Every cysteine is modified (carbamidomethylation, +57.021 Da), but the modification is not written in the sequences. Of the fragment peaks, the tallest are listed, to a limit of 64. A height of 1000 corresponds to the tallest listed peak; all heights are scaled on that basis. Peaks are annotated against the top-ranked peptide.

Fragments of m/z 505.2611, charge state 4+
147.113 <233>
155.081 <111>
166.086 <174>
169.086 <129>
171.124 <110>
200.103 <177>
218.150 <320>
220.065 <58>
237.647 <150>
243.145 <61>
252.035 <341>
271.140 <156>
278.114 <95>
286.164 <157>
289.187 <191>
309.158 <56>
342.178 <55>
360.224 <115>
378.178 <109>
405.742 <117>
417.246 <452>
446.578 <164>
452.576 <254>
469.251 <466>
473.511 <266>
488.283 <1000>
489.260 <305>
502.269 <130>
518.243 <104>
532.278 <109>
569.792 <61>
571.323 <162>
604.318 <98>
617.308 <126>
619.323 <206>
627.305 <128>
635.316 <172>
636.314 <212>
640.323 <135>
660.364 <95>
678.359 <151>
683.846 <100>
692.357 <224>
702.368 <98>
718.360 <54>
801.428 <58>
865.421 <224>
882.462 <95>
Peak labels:
- y1 +K, 147.113
- y2 +A, 218.150
- y3 +A, 289.187
- y4 +A, 360.224
- y5 +G, 417.246
- y6 +A, 488.283
- y7 +M(+15.99), 635.316
- y17^3, 640.323
- b5, 617.308
- b5^2, 309.158
- b6 +T, 718.360
- b7 +F, 865.421
- b11^2, 692.357
- y7-CH4SO, 571.323
- b7-CH4SO, 801.428
- b9-H2O^2, 569.792
- b10-NH3^2, 627.305
- b11-NH3^2, 683.846
- precursor-CH4SO^4, 489.260
- AGA internal, 200.103
- AGAA internal, 271.140
- YN internal, 278.114
- M(+15.99)RVD internal, 518.243
Peptide call: VM(+15.99)RVDTFKYNLM(+15.99)AGAAAK
How sure: secure
Modified residues: oxidation on M2 and oxidation on M12 | Chemical formula: C88H144N24O26S2 | Calculated mass: 2017.0125 Da | Precursor mass error: +1.4 ppm | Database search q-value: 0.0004 | Residues whose order the peaks leave open: M2-D5, K8-L11

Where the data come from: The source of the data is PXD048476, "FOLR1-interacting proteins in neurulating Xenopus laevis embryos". Species of origin: Xenopus laevis. Proteins were cut into peptides with trypsin. Spectrometer: Q Exactive.